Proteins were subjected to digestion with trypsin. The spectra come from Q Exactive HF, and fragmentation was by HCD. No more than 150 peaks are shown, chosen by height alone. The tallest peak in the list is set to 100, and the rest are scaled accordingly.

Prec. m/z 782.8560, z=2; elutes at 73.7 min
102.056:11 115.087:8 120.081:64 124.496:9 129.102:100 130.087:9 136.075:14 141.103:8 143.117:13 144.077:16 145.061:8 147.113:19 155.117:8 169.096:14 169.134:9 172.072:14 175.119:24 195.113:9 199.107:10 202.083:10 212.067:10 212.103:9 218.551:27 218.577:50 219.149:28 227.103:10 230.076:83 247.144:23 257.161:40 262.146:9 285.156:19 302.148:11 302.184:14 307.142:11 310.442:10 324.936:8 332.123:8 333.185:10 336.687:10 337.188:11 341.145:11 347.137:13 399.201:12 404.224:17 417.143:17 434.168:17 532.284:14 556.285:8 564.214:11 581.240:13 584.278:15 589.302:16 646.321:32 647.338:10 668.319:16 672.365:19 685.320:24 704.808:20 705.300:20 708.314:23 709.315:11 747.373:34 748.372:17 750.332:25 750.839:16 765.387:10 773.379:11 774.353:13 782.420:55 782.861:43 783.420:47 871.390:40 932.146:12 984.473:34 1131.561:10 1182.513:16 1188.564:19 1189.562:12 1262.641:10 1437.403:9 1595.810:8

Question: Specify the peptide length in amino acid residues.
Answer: 13 residues long.

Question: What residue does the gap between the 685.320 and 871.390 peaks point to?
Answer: Gap 186.070: glutamate (E) with carbamidomethylation, residue mass 186.064.

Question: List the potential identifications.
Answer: DNFGFIE[+57.0215]TANHDK 90%

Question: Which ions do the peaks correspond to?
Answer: 147.113 [y1+], 399.201 [y3+], 584.278 [y5+], 685.320 [y6+], 871.390 [y7+], 984.473 [y8+], 1131.561 [y9+], 1188.564 [y10+], 668.319 [y11++], 230.076 [b2+], 434.168 [b4+], 581.240 [b5+], 129.102 [y1-H2O+], 130.087 [y1-NH3+], 212.067 [b2-H2O+], 417.143 [b4-NH3+], 564.214 [b5-NH3+], 202.083 [a2+], 774.353 [precursor-NH3++], 120.081 [immonium F], 1189.562 [y10+ 13C]

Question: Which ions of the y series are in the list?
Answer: y1, y3, y5, y6, y7, y8, y9, y10 and y11.

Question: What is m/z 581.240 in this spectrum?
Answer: Identity of m/z 581.240: b5+ - the first 5 residues (DNFGF), charge 1+.

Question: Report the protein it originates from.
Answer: Cold shock domain-containing protein E1 (CSDE1, O75534), residues 528 to 540.

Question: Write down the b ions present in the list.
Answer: b2, b4 and b5.